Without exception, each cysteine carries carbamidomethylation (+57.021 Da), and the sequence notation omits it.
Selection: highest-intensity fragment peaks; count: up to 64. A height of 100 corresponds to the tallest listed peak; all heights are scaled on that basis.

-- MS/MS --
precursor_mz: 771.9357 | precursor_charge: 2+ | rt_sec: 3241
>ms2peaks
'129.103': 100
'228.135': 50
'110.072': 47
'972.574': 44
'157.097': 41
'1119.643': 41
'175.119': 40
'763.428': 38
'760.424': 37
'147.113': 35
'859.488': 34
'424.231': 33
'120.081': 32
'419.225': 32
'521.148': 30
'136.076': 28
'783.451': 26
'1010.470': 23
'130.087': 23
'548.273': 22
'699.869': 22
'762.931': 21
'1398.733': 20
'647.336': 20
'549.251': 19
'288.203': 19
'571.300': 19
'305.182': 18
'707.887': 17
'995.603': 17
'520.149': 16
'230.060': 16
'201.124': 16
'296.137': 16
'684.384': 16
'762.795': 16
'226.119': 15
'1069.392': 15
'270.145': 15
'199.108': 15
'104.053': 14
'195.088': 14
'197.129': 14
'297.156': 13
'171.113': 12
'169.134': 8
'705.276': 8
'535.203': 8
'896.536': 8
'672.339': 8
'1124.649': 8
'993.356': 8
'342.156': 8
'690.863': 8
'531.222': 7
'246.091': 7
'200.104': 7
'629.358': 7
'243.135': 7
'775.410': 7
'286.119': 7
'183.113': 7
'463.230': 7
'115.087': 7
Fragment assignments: y1 +K 147.113 | y3 +GT 305.182 | y4 +N 419.225 | y5 +E 548.273 | y6 +V 647.336 | y7 +L 760.424 | y8 +V 859.488 | y9 +L 972.574 | y10 +F 1119.643 | y13++ +TGH 707.887 | b4 424.231 | b5 +F 571.300 | b6 +L 684.384 | b7 +V 783.451 | b8 +L 896.536 | b9 +V 995.603 | b10 +E 1124.649 | y1-H2O 129.103 | y1-NH3 130.087 | b3-NH3 270.145 | precursor-H2O++ 762.931 | precursor-NH3++ 763.428 | GH internal 195.088 | TGH internal 296.137 | GHF internal 342.156 | immonium H 110.072 | immonium F 120.081
Sequence: KTGHFLVLVENGTK
Confidence in the match: 99%
Other contenders: none
Modifications: none
Calculated monoisotopic mass: 1541.8566 Da
Mass error: +0.2 ppm
Taxon: Homo sapiens
Measured neutral mass: 1541.857 Da
Order taken from the database: T2-H4, G12-T13

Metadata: The sample under study is from Homo sapiens. Sample conditions: material: bladder tissue; method: LC-MS/MS, Q Exactive HF. Cleavage enzyme: trypsin. Dissociation method: HCD.